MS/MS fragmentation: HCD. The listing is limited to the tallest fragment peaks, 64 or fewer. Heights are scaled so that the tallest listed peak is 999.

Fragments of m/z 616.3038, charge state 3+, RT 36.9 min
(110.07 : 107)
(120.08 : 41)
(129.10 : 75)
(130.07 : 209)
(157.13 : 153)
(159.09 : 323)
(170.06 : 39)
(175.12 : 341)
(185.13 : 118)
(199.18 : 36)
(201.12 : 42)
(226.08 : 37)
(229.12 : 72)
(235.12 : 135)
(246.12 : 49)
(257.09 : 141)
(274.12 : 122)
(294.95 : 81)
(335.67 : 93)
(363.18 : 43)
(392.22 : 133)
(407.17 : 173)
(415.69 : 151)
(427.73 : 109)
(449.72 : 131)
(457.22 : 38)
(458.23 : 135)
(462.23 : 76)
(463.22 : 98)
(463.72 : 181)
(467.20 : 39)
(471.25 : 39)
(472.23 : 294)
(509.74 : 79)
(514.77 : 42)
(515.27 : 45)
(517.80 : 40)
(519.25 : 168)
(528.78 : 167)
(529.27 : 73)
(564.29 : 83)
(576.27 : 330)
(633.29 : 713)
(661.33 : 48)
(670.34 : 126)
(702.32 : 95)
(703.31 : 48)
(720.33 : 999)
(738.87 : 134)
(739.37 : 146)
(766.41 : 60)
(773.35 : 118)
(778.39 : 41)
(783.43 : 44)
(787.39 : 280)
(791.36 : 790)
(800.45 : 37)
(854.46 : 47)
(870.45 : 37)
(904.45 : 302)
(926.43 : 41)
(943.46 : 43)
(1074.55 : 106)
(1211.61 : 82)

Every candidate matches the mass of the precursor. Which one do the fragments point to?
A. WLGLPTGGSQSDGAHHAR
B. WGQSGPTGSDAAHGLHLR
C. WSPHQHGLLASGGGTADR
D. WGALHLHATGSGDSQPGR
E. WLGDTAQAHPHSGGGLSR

C. Tally of matched b and y ions: 1 for A, 1 for B, 20 for C, 1 for D and 1 for E.

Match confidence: confident, 99%
Ion assignments:
720.33	y8
791.36	y9
633.29	y7
175.12	y1
576.27	y6
159.09	Imm-W
904.45	y10
472.23	b8++
787.39	y16++
463.72	b8-NH3++
407.17	b7-NH3++
519.25	y5
528.78	b9++
157.13	int. LA-CO
415.69	b7++
739.37	y15++ 13C
235.12	int. PH
738.87	y15++
670.34	y14++
274.12	b2
773.35	b6
185.13	int. LA
110.07	Imm-H
1074.55	y12
463.22	b8-H2O++
702.32	y8-H2O
564.29	b10++
1211.61	y13
462.23	y4
529.27	y12-NH3++
246.12	a2
703.31	y8-NH3
661.33	y14-H2O++
943.46	b8
363.18	int. PHQ
778.39	y16-H2O++
926.43	b8-NH3